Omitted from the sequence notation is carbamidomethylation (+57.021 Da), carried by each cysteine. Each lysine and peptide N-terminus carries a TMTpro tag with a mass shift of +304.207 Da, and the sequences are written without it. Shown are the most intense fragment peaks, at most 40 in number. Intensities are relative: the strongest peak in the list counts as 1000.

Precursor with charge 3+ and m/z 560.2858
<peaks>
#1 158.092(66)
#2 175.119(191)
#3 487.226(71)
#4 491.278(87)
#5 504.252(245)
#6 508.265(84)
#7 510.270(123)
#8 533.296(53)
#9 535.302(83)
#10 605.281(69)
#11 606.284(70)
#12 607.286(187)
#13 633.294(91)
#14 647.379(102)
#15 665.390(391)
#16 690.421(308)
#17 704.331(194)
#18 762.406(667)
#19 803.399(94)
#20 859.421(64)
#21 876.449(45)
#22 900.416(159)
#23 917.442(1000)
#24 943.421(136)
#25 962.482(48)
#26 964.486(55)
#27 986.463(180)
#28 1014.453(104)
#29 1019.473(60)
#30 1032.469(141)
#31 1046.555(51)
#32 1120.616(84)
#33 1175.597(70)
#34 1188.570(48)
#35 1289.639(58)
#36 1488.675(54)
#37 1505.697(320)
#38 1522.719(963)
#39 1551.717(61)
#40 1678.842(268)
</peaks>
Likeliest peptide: GERN[+0.9840]NVAENQSR
Certainty: 0.99
Elemental formula: C60[13C]7H112N22[15N]2O26; Backbone bonds with an ion: 9 of 11; Taxon: Mus musculus; Observed mass: 1677.836 Da; Residues whose order the peaks leave open: G1-E2, Q10-S11
Fragment annotation: 175.119 = y(1), 504.252 = y(4), 633.294 = y(5), 704.331 = y(6), 803.399 = y(7), 917.442 = y(8), 1032.469 = y(9), 1188.570 = y(10), 491.278 = b(2), 647.379 = b(3), 762.406 = b(4), 876.449 = b(5), 1046.555 = b(7), 1175.597 = b(8), 1289.639 = b(9), 158.092 = y(1)-NH3, 487.226 = y(4)-NH3, 900.416 = y(8)-NH3, 1014.453 = y(9)-H2O, 859.421 = b(5)-NH3, 1678.842 = parent

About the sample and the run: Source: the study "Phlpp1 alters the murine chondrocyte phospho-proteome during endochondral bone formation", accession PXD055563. The biological material was derived from Mus musculus. Sample details: material: chondrocytes; extract: total protein (unenriched); fraction: 07. Proteins were cut into peptides with trypsin. Which instrument? Orbitrap Fusion Lumos.